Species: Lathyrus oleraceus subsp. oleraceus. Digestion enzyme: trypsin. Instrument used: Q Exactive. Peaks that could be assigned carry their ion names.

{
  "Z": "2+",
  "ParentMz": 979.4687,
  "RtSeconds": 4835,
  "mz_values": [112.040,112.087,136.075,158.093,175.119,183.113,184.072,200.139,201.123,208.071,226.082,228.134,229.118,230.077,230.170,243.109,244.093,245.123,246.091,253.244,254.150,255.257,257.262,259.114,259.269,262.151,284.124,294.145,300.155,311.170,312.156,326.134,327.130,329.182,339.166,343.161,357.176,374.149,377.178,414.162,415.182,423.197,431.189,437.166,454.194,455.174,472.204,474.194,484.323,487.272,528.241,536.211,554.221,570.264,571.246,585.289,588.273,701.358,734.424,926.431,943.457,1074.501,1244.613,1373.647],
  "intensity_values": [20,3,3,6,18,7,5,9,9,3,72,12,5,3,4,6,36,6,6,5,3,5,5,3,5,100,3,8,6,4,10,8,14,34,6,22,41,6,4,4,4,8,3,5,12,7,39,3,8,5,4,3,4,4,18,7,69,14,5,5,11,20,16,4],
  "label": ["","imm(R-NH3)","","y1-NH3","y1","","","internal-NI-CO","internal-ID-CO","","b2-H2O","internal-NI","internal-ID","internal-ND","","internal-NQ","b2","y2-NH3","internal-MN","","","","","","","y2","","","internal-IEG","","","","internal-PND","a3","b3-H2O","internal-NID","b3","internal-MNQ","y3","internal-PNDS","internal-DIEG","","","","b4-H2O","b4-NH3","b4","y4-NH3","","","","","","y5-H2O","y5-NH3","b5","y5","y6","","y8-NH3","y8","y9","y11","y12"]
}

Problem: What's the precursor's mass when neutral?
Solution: 1956.923 Da, which is the difference m/z − 1.00728 multiplied by 2.

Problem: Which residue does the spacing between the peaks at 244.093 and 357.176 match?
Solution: Delta = 113.083; match: leucine or isoleucine (L/I) (residue mass 113.084).

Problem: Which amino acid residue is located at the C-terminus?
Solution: Arginine, symbol R.

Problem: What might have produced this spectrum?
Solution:
  [Acetyl]-SNIDIEGIMNQLPNDSR	99%

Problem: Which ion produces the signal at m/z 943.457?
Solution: The peak at m/z 943.457 is the ion y8, which here means the last 8 residues (NQLPNDSR), charge 1+.

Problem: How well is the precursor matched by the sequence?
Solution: The calculated m/z equals 979.4678; accordingly, the error equals +0.9 ppm.